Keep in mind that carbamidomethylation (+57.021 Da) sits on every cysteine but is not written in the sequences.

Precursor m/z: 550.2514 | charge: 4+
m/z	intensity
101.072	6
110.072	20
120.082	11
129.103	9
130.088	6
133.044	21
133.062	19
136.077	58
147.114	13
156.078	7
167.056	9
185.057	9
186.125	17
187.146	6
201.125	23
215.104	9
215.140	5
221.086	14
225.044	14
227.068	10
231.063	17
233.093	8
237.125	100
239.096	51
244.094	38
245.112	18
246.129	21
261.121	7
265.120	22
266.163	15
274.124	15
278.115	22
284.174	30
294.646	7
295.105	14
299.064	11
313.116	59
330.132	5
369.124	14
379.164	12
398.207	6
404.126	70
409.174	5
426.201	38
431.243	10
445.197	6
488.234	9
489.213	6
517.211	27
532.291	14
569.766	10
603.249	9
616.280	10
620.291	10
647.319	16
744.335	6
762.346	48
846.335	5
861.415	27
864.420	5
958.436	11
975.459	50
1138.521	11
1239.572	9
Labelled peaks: int TY-CO 237.125, b3 404.126, imm(Y) 136.077, y8 975.459, y6 762.346, b2 244.094, y2 284.174, y7 861.415, b4 517.211, int YN 278.115, int TY 265.120, imm(C(cam)) 133.044, int CI-CO 246.129, imm(H) 110.072, int DD 231.063, y5 647.319, int CI 274.124, y2-H2O 266.163, y4 532.291, y1 147.114, int TYN 379.164, y9 1138.521, imm(F) 120.082, y8-NH3 958.436, y10^2 620.291, b2-NH3 227.068, y9^2 569.766, y3 431.243, b5 616.280, y10 1239.572, y8^2 488.234, y1-H2O 129.103, int VD 215.104, y6-H2O 744.335, a4 489.213, int DDIT 445.197, y1-NH3 130.088, int IT-CO 187.146, imm(Q) 101.072, int IT 215.140, int VDD 330.132, b7 846.335
Proposed peptides:
- DQCIVDDITYNVN(+0.98)DTFHK 0.99
Theoretical neutral mass: 2196.9634 Da
Precursor error: +6.0 ppm
Matched intensity: 69%
Cleavages seen: 15 of 17
Source protein: Fibronectin (FN1, P02751)
Order not shown by the fragments: D1-Q2

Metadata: The sample under study is from Homo sapiens. Recorded for this sample: material: cell-derived extracellular matrix. Proteins were subjected to digestion with trypsin. The data were collected using HCD fragmentation.